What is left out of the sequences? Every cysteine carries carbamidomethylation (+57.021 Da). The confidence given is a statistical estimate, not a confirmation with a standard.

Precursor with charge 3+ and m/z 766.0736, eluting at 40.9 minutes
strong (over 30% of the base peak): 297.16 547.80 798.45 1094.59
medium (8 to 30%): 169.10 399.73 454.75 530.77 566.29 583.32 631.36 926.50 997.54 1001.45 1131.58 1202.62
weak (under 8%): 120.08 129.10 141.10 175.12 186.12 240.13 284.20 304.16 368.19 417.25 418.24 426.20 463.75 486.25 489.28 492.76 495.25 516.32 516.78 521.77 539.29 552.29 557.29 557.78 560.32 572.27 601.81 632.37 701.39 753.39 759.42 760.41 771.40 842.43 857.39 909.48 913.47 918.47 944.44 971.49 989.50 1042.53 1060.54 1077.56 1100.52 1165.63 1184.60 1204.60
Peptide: ENSLQKAFAAAAPAQPGQVLER
Estimated confidence: confident
Other possibilities: none
Chemical formula: C100H162N30O32; Mass error: +0.8 ppm; Neutral mass: 2295.199 Da; Residues the ladder does not order: E1-Q5, K6-A7, G17-Q18
Peak annotations: 175.12 y(1), 304.16 y(2), 417.25 y(3), 516.32 y(4), 701.39 y(6), 798.45 y(7), 399.73 y(7)(2+), 926.50 y(8), 463.75 y(8)(2+), 997.54 y(9), 1094.59 y(10), 547.80 y(10)(2+), 1165.63 y(11), 583.32 y(11)(2+), 572.27 b(5), 771.40 b(7), 918.47 b(8), 989.50 b(9), 495.25 b(9)(2+), 1060.54 b(10), 530.77 b(10)(2+), 1131.58 b(11), 566.29 b(11)(2+), 1202.62 b(12), 601.81 b(12)(2+), 909.48 y(8)-17, 454.75 y(8)-18(2+), 1077.56 y(10)-17, 539.29 y(10)-17(2+), 426.20 b(4)-18, 753.39 b(7)-18, 971.49 b(9)-18, 486.25 b(9)-18(2+), 1042.53 b(10)-18, 521.77 b(10)-18(2+), 557.29 b(11)-18(2+), 557.78 b(11)-17(2+), 1184.60 b(12)-18, 141.10 int(AP-28), 169.10 int(AP), 240.13 int(AAP), 297.16 int(PAQ), 368.19 int(APAQ), 418.24 int(KAFA), 120.08 imm. F

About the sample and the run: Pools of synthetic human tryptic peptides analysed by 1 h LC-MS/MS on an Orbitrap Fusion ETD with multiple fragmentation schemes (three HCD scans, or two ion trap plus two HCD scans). The sample: run type: standard. Fragmentation mode: HCD. No biological sample was used; the peptides were synthesised.